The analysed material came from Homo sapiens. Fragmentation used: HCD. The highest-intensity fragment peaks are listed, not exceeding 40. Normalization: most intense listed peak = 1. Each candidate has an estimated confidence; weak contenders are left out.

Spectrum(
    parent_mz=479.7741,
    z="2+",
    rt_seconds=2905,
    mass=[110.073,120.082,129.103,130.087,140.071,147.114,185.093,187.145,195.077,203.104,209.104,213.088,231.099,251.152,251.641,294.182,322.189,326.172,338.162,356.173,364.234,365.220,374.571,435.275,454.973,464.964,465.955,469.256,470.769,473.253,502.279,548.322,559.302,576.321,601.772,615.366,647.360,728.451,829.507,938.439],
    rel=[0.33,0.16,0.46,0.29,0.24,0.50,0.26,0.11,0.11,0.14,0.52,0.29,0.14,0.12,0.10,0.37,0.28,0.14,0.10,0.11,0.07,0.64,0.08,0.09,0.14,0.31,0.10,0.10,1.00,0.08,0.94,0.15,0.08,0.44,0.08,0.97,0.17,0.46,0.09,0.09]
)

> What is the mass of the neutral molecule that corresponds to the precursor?
The m/z less the proton mass (1.00728), all multiplied by 2, is 957.534 Da.

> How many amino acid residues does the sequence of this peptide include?
Length: 8 residues.

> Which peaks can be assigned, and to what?
147.114 [y1 +K] | 294.182 [y2 +F] | 365.220 [y3 +A] | 502.279 [y4 +H] | 251.641 [y4 2+] | 615.366 [y5 +L] | 728.451 [y6 +I] | 829.507 [y7 +T] | 231.099 [b2 +ET] | 129.103 [y1-H2O] | 130.087 [y1-NH3] | 213.088 [b2-H2O] | 326.172 [b3-H2O] | 576.321 [b5-H2O] | 647.360 [b6-H2O] | 203.104 [a2] | 470.769 [precursor-H2O 2+] | 209.104 [internal-HA] | 251.152 [internal-LH] | 322.189 [internal-LHA] | 356.173 [internal-HAF] | 364.234 [internal-ILH] | 435.275 [internal-ILHA] | 469.256 [internal-LHAF] | 110.073 [imm. H] | 120.082 [imm. F]

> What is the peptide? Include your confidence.
ETILHAFK
Reliability: 0.99

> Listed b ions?
b2.

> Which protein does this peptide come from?
Myosin regulatory light chain 10 (MYL10, Q9BUA6), residues 157 to 164.

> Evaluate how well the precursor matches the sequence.
m/z calculated: 479.7715. Resulting error: +5.5 ppm.

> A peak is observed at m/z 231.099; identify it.
For m/z 231.099, the assignment is b2: the first 2 residues (ET), charge 1+.